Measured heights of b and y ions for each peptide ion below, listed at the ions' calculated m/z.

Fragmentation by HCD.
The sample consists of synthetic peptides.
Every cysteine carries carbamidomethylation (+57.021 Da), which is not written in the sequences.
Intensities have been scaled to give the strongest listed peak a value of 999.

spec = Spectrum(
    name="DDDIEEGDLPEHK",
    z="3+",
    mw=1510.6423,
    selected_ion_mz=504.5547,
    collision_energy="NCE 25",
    mz_values=[147.113, 231.061, 255.637, 284.172, 312.179, 346.088, 398.203, 459.172, 462.725, 510.267, 527.246, 583.788, 588.215, 623.351, 641.302, 698.815, 717.257, 738.378, 795.400, 889.306, 924.442, 1053.485],
    intensity_values=[63, 517, 67, 81, 78, 509, 129, 48, 202, 550, 661, 486, 66, 150, 999, 128, 19, 63, 277, 53, 207, 157],
    ann=["y_1", "b_2", "y_4++", "y_2", "y_5++", "b_3", "y_7++", "b_4", "y_8++", "y_4", "y_9++", "y_10++", "b_5", "y_5", "y_11++", "y_12++", "b_6", "y_6", "y_7", "b_8", "y_8", "y_9"]
)

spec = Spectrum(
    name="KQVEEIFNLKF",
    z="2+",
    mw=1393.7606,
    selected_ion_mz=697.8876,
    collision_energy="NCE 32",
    mz_values=[166.086, 257.161, 294.181, 356.229, 407.265, 485.272, 521.308, 551.301, 614.314, 668.377, 727.398, 781.461, 874.467, 910.503, 988.510, 1039.546, 1101.594, 1138.614, 1266.673],
    intensity_values=[130, 195, 999, 343, 149, 134, 226, 57, 349, 304, 747, 193, 521, 163, 791, 275, 673, 438, 155],
    ann=["y_1", "b_2", "y_2", "b_3", "y_3", "b_4", "y_4", "b_9++", "b_5", "y_5", "b_6", "y_6", "b_7", "y_7", "b_8", "y_8", "b_9", "y_9", "y_10"]
)

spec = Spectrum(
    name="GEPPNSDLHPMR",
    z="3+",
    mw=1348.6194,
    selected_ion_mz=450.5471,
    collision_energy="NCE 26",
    mz_values=[175.119, 187.071, 202.110, 270.639, 284.124, 327.181, 381.177, 403.212, 428.211, 485.232, 533.759, 540.271, 582.285, 653.355, 855.414, 969.457, 1066.510],
    intensity_values=[111, 172, 27, 23, 9, 188, 99, 260, 19, 48, 436, 38, 999, 17, 22, 24, 21],
    ann=["y_1", "b_2", "y_3++", "y_4++", "b_3", "y_5++", "b_4", "y_3", "y_7++", "y_8++", "y_9++", "y_4", "y_10++", "y_5", "y_7", "y_8", "y_9"]
)

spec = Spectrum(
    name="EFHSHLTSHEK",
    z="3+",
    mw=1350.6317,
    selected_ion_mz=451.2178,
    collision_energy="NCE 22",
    mz_values=[147.113, 357.693, 376.180, 469.738, 500.246, 538.268, 601.294, 603.270],
    intensity_values=[375, 227, 164, 358, 145, 999, 503, 355],
    ann=["y_1", "y_6++", "b_6++", "y_8++", "y_4", "y_9++", "y_5", "b_10++"]
)

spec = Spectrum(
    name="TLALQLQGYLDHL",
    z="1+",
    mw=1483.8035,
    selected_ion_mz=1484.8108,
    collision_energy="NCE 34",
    mz_values=[215.139, 269.161, 286.176, 384.188, 399.260, 497.272, 527.319, 640.403, 660.335, 717.357, 845.415, 958.499, 1086.558, 1199.642, 1270.679, 1353.716],
    intensity_values=[415, 782, 999, 519, 372, 319, 437, 243, 263, 950, 238, 331, 130, 169, 185, 169],
    ann=["b_2", "y_2", "b_3", "y_3", "b_4", "y_4", "b_5", "b_6", "y_5", "y_6", "y_7", "y_8", "y_9", "y_10", "y_11", "b_12"]
)

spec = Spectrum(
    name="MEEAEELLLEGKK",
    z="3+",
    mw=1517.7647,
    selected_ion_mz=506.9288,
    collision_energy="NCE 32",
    mz_values=[147.113, 261.090, 275.208, 287.682, 332.229, 344.224, 390.133, 400.766, 461.170, 461.272, 465.287, 529.808, 565.327, 574.356, 590.213, 629.848, 687.440, 694.369, 719.255, 800.524, 832.339, 929.567, 945.423, 1058.609, 1129.646],
    intensity_values=[165, 385, 75, 91, 415, 86, 160, 48, 115, 553, 34, 66, 209, 999, 141, 195, 758, 280, 232, 350, 118, 254, 27, 157, 114],
    ann=["y_1", "b_2", "y_2", "y_5++", "y_3", "y_6++", "b_3", "y_7++", "b_4", "y_4", "y_8++", "y_9++", "y_10++", "y_5", "b_5", "y_11++", "y_6", "y_12++", "b_6", "y_7", "b_7", "y_8", "b_8", "y_9", "y_10"]
)

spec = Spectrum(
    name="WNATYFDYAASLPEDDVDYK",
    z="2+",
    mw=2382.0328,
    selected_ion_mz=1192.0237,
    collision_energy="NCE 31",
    mz_values=[147.113, 301.130, 310.176, 372.167, 425.203, 473.214, 524.271, 636.278, 639.298, 754.325, 898.373, 980.421, 1180.537, 1251.574, 1322.611],
    intensity_values=[30, 165, 159, 111, 98, 86, 53, 29, 86, 44, 31, 999, 180, 241, 126],
    ann=["y_1", "b_2", "y_2", "b_3", "y_3", "b_4", "y_4", "b_5", "y_5", "y_6", "b_7", "y_8", "y_10", "y_11", "y_12"]
)

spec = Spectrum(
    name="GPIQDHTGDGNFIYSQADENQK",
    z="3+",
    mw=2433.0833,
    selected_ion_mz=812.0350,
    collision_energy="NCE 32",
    mz_values=[147.113, 155.081, 268.166, 275.171, 389.214, 396.224, 461.207, 511.251, 518.257, 541.741, 546.739, 620.273, 633.284, 648.310, 676.815, 704.321, 749.358, 806.379, 832.380, 919.412, 921.406, 978.428, 1023.445, 1082.475, 1092.470, 1195.559, 1239.539, 1352.623],
    intensity_values=[94, 218, 74, 86, 383, 50, 41, 26, 294, 35, 376, 484, 382, 111, 42, 630, 92, 43, 241, 825, 177, 64, 27, 999, 530, 161, 490, 204],
    ann=["y_1", "b_2", "b_3", "y_2", "y_3", "b_4", "b_9++", "b_5", "y_4", "y_9++", "b_11++", "b_12++", "y_5", "b_6", "b_13++", "y_6", "b_7", "b_8", "y_7", "y_8", "b_9", "b_10", "b_19++", "y_9", "b_11", "y_10", "b_12", "b_13"]
)

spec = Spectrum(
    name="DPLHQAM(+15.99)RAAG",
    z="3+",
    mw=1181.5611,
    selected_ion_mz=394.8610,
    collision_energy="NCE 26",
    mz_values=[147.076, 213.087, 326.171, 360.677, 374.215, 429.206, 485.748, 521.250, 534.274, 592.287, 720.346, 857.405],
    intensity_values=[136, 129, 61, 83, 148, 646, 999, 226, 413, 211, 235, 38],
    ann=["y_2", "b_2", "b_3", "y_7++", "y_4", "y_8++", "y_9++", "y_5", "y_10++", "y_6", "y_7", "y_8"]
)

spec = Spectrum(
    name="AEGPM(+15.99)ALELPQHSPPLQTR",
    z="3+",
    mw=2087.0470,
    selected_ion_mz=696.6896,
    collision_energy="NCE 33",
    mz_values=[175.119, 201.087, 258.108, 356.211, 468.257, 532.286, 580.812, 614.362, 637.354, 701.875, 711.415, 758.418, 793.936, 798.447, 867.454, 935.506, 1160.617],
    intensity_values=[164, 267, 81, 175, 134, 54, 418, 147, 192, 99, 999, 141, 292, 437, 125, 240, 229],
    ann=["y_1", "b_2", "b_3", "y_6++", "y_8++", "y_9++", "y_10++", "y_5", "y_11++", "y_12++", "y_6", "y_13++", "y_14++", "y_7", "y_15++", "y_8", "y_10"]
)

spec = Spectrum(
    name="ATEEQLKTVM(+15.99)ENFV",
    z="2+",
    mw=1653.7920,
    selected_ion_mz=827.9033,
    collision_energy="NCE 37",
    mz_values=[118.086, 173.092, 265.155, 302.135, 379.198, 431.177, 559.236, 672.320, 800.415, 901.463, 1000.531, 1096.571, 1147.566, 1390.652],
    intensity_values=[93, 893, 999, 296, 156, 567, 571, 484, 119, 536, 273, 97, 95, 124],
    ann=["y_1", "b_2", "y_2", "b_3", "y_3", "b_4", "b_5", "b_6", "b_7", "b_8", "b_9", "y_9", "b_10", "b_12"]
)